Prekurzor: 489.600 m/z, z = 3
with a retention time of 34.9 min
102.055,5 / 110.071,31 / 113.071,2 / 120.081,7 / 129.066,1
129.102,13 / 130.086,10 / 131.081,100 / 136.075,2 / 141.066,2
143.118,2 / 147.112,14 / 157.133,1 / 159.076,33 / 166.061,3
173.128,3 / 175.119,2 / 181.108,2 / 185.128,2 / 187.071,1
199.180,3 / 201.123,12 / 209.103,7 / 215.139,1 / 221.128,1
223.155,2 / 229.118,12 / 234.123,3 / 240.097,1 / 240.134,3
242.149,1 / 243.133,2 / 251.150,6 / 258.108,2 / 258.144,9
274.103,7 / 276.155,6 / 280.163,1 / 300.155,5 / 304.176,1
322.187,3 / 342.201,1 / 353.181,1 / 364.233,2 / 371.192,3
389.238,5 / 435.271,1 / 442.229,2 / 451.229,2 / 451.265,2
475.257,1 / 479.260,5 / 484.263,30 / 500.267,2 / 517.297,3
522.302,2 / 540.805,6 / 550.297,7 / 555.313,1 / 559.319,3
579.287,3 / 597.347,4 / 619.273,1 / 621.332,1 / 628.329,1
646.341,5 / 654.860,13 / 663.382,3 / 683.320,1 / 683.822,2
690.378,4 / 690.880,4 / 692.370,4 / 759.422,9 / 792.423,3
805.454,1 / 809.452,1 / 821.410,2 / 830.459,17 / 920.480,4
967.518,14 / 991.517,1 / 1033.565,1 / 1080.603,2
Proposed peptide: SADLIHALEQLEK - 99%
Formula: C64H107N17O22
Monoisotopic mass: 1465.7777 Da
Matched intensity: 84%
Bonds covered: 12 of 12
Organism: Acetivibrio thermocellus
Measured neutral mass: 1465.778 Da
Ion assignments:
y1 147.112
y2 276.155
y3 389.238
y4 517.297
y5 646.341
y6 759.422
y7 830.459
y8 967.518
y8^2 484.263
y9 1080.603
y9^2 540.805
y10^2 597.347
y11^2 654.860
y12^2 690.378
b2 159.076
b3 274.103
b5 500.267
y1-H2O 129.102
y1-NH3 130.086
y2-H2O 258.144
y5-H2O 628.329
y8-H2O^2 475.257
b2-H2O 141.066
a2 131.081
int(AL-CO) 157.133
int(HA-CO) 181.108
int(AL) 185.128
int(AD) 187.071
int(DL-CO) 201.123
int(HA) 209.103
int(LE-CO) 215.139
int(IH-CO) 223.155
int(DL) 229.118
int(EQ-H2O) 240.097
int(QL) 242.149
int(LE) 243.133
int(IH) 251.150
int(EQ) 258.108
int(ADL) 300.155
int(IHA) 322.187
int(DLI) 342.201
int(LEQ-H2O) 353.181
int(LIH) 364.233
int(LEQ) 371.192
int(LIHA) 435.271
int(ALEQ) 442.229
int(HALE) 451.229
int(DLIH) 479.260
imm(E) 102.055
imm(H) 110.071
y12^2 isotope 690.880

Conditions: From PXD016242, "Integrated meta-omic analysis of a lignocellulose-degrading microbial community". Sample conditions: organism: SEM1b microbial consortium (Ruminiclostridium thermocellum, Coprothermobacter proteolyticus, Methanothermobacter thermautotrophicus and others); material: cells from culture; medium: spruce cellulose medium; time: 18 h. Protein cleavage by trypsin. The instrument was Q Exactive, and the fragmentation method was HCD.